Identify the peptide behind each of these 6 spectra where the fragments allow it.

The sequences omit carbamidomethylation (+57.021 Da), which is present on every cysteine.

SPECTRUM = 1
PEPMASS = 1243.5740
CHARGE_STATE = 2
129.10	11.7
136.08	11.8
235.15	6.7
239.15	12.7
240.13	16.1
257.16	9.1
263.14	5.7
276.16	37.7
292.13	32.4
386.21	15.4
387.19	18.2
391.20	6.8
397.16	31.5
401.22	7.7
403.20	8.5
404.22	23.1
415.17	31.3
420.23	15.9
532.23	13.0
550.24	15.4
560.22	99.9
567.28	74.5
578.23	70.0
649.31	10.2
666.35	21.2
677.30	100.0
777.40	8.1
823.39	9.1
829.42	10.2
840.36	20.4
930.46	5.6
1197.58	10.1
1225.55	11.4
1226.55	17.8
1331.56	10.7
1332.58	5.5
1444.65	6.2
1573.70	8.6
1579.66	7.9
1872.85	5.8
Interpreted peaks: 401.22 -> y3; 823.39 -> y7; 1331.56 -> y11; 1444.65 -> y12; 1573.70 -> y13; 1872.85 -> y16
Best match: VEQTGVDALEINFSCPHGMPER
How sure: high
Backbone bonds with an ion: 6 of 21

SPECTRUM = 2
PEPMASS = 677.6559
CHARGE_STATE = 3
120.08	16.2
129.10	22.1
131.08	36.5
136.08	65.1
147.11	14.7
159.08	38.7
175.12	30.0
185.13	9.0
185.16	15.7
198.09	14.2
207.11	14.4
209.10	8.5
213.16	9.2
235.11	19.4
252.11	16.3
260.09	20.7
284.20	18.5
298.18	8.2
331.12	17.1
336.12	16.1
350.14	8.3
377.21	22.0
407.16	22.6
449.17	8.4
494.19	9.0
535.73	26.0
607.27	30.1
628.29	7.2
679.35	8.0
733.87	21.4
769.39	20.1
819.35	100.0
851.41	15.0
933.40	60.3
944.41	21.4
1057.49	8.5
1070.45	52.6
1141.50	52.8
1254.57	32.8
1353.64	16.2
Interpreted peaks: 175.12 -> y1; 377.21 -> y3; 607.27 -> y5; 819.35 -> y7; 933.40 -> y8; 1070.45 -> y9; 535.73 -> y9^2; 1141.50 -> y10; 1254.57 -> y11; 1353.64 -> y12; 733.87 -> y13^2; 769.39 -> y14^2; 159.08 -> b2; 331.12 -> b4; 494.19 -> b5; 198.09 -> b3-H2O; 131.08 -> a2; 185.13 -> int AI; 185.16 -> int IV-CO; 207.11 -> int YA-CO; 209.10 -> int AH; 213.16 -> int IV; 235.11 -> int YA; 252.11 -> int HN; 260.09 -> int SGD; 284.20 -> int AIV; 336.12 -> int GDY; 350.14 -> int DYA; 407.16 -> int GDYA; 136.08 -> imm Y
Best match: ASGDYAIVIAHNPDS(fo)DTTR
How sure: high
Backbone bonds with an ion: 13 of 18

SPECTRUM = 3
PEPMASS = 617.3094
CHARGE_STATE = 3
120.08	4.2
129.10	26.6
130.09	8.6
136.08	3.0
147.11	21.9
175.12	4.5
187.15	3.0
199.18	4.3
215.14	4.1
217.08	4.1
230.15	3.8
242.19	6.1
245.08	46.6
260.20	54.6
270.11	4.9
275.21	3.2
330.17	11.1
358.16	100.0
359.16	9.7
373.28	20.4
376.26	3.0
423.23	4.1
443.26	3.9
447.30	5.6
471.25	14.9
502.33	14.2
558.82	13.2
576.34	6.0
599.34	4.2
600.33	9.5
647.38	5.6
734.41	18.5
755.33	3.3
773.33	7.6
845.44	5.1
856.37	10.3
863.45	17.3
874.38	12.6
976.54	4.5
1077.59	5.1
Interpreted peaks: 147.11 -> y1; 275.21 -> y2; 376.26 -> y3; 447.30 -> y4; 576.34 -> y5; 647.38 -> y6; 734.41 -> y7; 863.45 -> y8; 976.54 -> y9; 1077.59 -> y10; 773.33 -> b7; 874.38 -> b8; 129.10 -> y1-H2O; 130.09 -> y1-NH3; 845.44 -> y8-H2O; 423.23 -> y8-H2O^2; 755.33 -> b7-H2O; 856.37 -> b8-H2O; 330.17 -> int IES; 359.16 -> int DDK
Best match: (fo)-DATDDKVTIESAEATKK
How sure: low
Close rivals: DAT(fo)DDKVTIESAEATKK - very low
Same sequence; the site is what is uncertain.

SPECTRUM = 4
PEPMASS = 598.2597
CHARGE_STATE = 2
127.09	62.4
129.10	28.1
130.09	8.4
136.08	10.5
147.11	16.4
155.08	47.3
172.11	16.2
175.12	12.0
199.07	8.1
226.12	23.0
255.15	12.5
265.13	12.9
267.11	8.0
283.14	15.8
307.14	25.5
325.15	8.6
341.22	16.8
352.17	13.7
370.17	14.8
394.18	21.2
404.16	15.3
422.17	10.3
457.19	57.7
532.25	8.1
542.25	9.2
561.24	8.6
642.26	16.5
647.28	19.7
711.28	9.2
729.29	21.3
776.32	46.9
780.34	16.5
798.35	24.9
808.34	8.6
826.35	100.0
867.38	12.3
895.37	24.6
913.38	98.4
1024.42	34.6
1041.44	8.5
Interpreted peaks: 147.11 -> y1; 307.14 -> y2; 422.17 -> y3; 642.26 -> y5; 729.29 -> y6; 826.35 -> y7; 913.38 -> y8; 457.19 -> y8^2; 1041.44 -> y9; 155.08 -> b2; 283.14 -> b3; 370.17 -> b4; 129.10 -> y1-H2O; 130.09 -> y1-NH3; 404.16 -> y3-H2O; 711.28 -> y6-H2O; 808.34 -> y7-H2O; 895.37 -> y8-H2O; 1024.42 -> y9-NH3; 561.24 -> y10-NH3^2; 265.13 -> b3-H2O; 127.09 -> a2; 255.15 -> a3; 226.12 -> int PQ; 136.08 -> imm Y
Best match: GPQSPSGYS(fo)CK
How sure: high
Backbone bonds with an ion: 8 of 10

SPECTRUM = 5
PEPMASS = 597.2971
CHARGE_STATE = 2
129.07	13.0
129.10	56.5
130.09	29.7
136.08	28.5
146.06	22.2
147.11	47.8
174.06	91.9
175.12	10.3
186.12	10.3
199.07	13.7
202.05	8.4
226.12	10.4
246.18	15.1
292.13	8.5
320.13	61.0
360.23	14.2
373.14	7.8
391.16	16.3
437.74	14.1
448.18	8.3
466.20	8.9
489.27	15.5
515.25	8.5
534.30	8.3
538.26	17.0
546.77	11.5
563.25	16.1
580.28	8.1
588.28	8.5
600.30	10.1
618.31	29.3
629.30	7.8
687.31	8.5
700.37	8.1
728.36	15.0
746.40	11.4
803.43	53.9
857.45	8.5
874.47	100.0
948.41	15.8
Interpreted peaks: 147.11 -> y1; 246.18 -> y2; 360.23 -> y3; 489.27 -> y4; 618.31 -> y5; 803.43 -> y7; 874.47 -> y8; 437.74 -> y8^2; 546.77 -> y9^2; 320.13 -> b2; 391.16 -> b3; 448.18 -> b4; 948.41 -> b8; 129.10 -> y1-H2O; 130.09 -> y1-NH3; 600.30 -> y5-H2O; 857.45 -> y8-NH3; 538.26 -> y9-NH3^2; 687.31 -> b6-H2O; 466.20 -> b8-NH3^2; 292.13 -> a2; 129.07 -> int AG; 186.12 -> int GK; 373.14 -> int EEN
Best match: TW(diox)AGKEENVK
How sure: high
Backbone bonds with an ion: 9 of 9

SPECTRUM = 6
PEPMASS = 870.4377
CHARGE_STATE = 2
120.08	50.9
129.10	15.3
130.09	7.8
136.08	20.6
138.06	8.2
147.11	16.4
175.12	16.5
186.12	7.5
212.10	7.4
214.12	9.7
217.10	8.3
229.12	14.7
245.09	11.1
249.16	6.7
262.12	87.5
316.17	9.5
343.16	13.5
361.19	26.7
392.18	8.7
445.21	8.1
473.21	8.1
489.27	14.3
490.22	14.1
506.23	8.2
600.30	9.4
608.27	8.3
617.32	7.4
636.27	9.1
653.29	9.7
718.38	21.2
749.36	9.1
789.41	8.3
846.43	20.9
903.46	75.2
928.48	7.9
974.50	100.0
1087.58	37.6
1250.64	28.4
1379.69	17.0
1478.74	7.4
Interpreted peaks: 147.11 -> y1; 489.27 -> y4; 617.32 -> y5; 718.38 -> y6; 789.41 -> y7; 846.43 -> y8; 903.46 -> y9; 974.50 -> y10; 1087.58 -> y11; 1250.64 -> y12; 1379.69 -> y13; 1478.74 -> y14; 262.12 -> b2; 361.19 -> b3; 490.22 -> b4; 653.29 -> b5; 129.10 -> y1-H2O; 130.09 -> y1-NH3; 600.30 -> y5-NH3; 245.09 -> b2-NH3; 473.21 -> b4-NH3; 636.27 -> b5-NH3; 749.36 -> b6-NH3; 186.12 -> int NV-CO; 214.12 -> int NV; 229.12 -> int VE; 343.16 -> int NVE; 392.18 -> int VEY; 506.23 -> int NVEY; 120.08 -> imm F; 136.08 -> imm Y
Best match: FNVEYIAGGATQNS(fo)IK
How sure: high
Backbone bonds with an ion: 12 of 15

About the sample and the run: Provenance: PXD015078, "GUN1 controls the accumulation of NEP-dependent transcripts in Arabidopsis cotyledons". Sampled organism(s): Arabidopsis thaliana. The peptides come from proteins digested with trypsin. Which instrument? Q Exactive.